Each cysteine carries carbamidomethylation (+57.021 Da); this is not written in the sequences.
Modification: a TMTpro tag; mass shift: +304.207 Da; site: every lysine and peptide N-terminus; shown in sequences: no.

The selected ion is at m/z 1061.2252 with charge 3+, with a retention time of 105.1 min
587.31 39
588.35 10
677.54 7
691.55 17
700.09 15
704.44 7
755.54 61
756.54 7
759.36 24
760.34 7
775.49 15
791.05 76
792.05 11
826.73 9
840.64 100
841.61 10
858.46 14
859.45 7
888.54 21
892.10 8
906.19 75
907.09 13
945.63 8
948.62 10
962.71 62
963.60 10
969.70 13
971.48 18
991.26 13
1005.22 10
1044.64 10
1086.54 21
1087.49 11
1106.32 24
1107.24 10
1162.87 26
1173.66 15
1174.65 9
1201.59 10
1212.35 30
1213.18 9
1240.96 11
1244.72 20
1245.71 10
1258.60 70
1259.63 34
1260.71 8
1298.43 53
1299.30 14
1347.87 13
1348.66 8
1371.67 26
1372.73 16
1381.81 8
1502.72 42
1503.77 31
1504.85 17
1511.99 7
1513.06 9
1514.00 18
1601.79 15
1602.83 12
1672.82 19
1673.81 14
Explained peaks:
587.31  y(6)
759.36  y(8)
858.46  y(9)
971.48  y(10)
1086.54  y(11)
1201.59  y(12)
1258.60  y(13)
1371.67  y(14)
1502.72  y(15)
1601.79  y(16)
1672.82  y(17)
969.70  y(19)^2+
1005.22  y(20)^2+
704.44  b(4)
775.49  b(5)
888.54  b(6)
945.63  b(7)
1044.64  b(8)
1173.66  b(9)
1244.72  b(10)
1381.81  b(11)
691.55  b(11)^2+
755.54  b(12)^2+
791.05  b(13)^2+
840.64  b(14)^2+
906.19  b(15)^2+
962.71  b(16)^2+
991.26  b(17)^2+
1106.32  b(19)^2+
1162.87  b(20)^2+
1212.35  b(21)^2+
1240.96  b(22)^2+
1298.43  b(23)^2+
1347.87  b(24)^2+
677.54  y(14)-H2O^2+
892.10  y(18)-H2O^2+
588.35  y(6) iso1
760.34  y(8) iso1
859.45  y(9) iso1
1087.49  y(11) iso1
1174.65  b(9) iso1
1245.71  b(10) iso1
1259.63  y(13) iso1
1372.73  y(14) iso1
1503.77  y(15) iso1
1602.83  y(16) iso1
1673.81  y(17) iso1
Potential peptides: {"SALQAIGVEAHQAVMIGDDIVGDVGGAQR": "99%"}
Modifications: only the fixed ones
Precursor mass error: +0.5 ppm
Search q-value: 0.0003
Source protein: Phospholysine phosphohistidine inorganic pyrophosphate phosphatase (LHPP, Q9H008)
Residues: 197-225
Stretches of unproven order: S1-Q4, G25-R29

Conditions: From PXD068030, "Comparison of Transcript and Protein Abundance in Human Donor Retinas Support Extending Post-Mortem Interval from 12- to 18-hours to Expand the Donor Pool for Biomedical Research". Organism of origin: Homo sapiens. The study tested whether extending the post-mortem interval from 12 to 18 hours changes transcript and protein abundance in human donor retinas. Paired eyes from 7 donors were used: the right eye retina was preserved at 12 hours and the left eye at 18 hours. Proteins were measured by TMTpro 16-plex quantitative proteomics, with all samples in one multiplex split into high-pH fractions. Recorded for this sample: material: retina (macular punch inferior to fovea); mixed in multiplex: post-mortem interval 12 h and 18 h, 7 donors; fraction: high pH fraction 25% acetonitrile. Digestion protease: trypsin. MS/MS on Orbitrap Eclipse, fragmentation by CID. Expect fragment mass errors of up to 0.5 m/z.